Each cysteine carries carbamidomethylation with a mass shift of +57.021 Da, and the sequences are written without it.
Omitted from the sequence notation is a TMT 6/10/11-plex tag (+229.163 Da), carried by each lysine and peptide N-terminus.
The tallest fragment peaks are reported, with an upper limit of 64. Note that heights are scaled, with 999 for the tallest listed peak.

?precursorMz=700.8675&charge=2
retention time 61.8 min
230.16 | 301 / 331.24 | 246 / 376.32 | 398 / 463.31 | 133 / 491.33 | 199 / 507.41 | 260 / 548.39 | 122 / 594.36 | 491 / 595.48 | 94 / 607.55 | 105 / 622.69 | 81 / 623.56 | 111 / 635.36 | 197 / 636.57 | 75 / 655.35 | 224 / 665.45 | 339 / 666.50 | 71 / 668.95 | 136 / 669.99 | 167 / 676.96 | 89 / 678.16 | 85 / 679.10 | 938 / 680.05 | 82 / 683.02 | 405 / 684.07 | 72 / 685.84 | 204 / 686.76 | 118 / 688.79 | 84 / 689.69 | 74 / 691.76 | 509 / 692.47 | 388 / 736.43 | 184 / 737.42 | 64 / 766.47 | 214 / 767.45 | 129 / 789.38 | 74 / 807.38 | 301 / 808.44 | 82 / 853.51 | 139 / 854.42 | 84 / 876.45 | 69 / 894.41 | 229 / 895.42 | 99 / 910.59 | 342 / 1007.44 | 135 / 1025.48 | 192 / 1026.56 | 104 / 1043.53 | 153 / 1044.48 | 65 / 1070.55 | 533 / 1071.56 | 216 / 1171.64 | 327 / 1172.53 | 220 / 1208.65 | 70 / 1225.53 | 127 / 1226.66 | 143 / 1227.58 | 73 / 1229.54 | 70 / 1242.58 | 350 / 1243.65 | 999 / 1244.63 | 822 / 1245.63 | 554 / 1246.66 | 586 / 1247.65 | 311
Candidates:
1. TCGSTASMK (firm, 99%)
PTMs: only the fixed ones; Theoretical neutral mass: 1399.7205 Da; Mass error: -0.0 ppm; Cleavages seen: 8 of 8; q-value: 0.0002; Protein's organism: Homo sapiens; Neutral mass: 1399.720 Da; Order not shown by the fragments: none
Annotated peaks: b1 at 331.24, y1 at 376.32, a2 at 463.31, b2 at 491.33, y2 at 507.41, b3 at 548.39, y3 at 594.36, y3 13C at 595.48, b4 at 635.36, y4 at 665.45, y4 13C at 666.50, p-H2O²⁺ at 691.76, b5 at 736.43, b5 13C at 737.42, y5 at 766.47, y5 13C at 767.45, b6-H2O at 789.38, b6 at 807.38, b6 13C at 808.44, y6 at 853.51, y6 13C at 854.42, b7-H2O at 876.45, b7 at 894.41, b7 13C at 895.42, y7 at 910.59, b8-H2O at 1007.44, b8 at 1025.48, b8 13C at 1026.56, y8 at 1070.55, y8 13C at 1071.56

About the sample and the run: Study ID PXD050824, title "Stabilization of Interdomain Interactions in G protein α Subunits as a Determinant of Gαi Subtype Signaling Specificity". The sample originates from Homo sapiens. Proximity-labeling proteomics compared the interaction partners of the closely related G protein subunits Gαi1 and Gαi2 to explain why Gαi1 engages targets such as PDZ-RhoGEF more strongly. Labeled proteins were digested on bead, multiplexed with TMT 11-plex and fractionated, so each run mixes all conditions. The peptides come from proteins digested with trypsin. Acquired on Orbitrap Fusion with CID. The fragment scans are low resolution (about ±0.5 m/z).